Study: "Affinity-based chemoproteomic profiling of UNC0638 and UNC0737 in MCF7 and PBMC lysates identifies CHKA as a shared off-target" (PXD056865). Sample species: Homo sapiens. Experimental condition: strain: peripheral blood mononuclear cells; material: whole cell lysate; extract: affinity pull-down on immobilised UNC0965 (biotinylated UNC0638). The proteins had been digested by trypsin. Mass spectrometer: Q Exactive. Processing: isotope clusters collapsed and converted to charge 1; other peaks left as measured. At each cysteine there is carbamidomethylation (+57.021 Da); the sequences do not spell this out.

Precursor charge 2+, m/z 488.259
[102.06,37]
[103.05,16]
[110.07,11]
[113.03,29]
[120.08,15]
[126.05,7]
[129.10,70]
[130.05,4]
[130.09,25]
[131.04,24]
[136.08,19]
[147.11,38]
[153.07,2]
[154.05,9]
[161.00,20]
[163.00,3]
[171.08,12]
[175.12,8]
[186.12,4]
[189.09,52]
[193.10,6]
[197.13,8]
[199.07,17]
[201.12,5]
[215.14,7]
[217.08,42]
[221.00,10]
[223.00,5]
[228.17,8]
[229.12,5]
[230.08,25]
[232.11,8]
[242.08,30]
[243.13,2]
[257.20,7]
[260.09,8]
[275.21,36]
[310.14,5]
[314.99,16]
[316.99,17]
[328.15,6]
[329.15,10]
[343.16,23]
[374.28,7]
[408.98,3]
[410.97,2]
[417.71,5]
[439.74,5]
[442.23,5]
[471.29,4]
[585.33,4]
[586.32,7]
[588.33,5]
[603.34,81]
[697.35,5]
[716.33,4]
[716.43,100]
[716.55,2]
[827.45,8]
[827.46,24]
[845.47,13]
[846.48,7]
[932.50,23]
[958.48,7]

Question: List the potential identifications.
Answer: [Carbamyl]-SEIDNVKK (0.90)

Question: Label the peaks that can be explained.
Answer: 102.06 [imm(E)], 103.05 [a(1)], 129.10 [y(1)-H2O], 130.09 [y(1)-NH3], 131.04 [b(1)], 147.11 [y(1)], 201.12 [internal-ID-CO], 215.14 [internal-EI-CO], 228.17 [internal-VK], 229.12 [internal-ID], 230.08 [internal-DN], 242.08 [b(2)-H2O], 243.13 [internal-EI], 257.20 [y(2)-H2O], 260.09 [b(2)], 275.21 [y(2)], 329.15 [internal-DNV], 343.16 [internal-IDN], 374.28 [y(3)], 442.23 [internal-IDNV], 471.29 [y(4)-NH3], 585.33 [y(5)-H2O], 586.32 [y(5)-NH3], 603.34 [y(5)], 716.43 [y(6)], 827.46 [y(7)-H2O], 845.47 [y(7)]

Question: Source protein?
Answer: Keratin, type II cytoskeletal 1 (KRT1, P04264), residues 410 to 417.

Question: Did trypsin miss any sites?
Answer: 1 in total, after K7.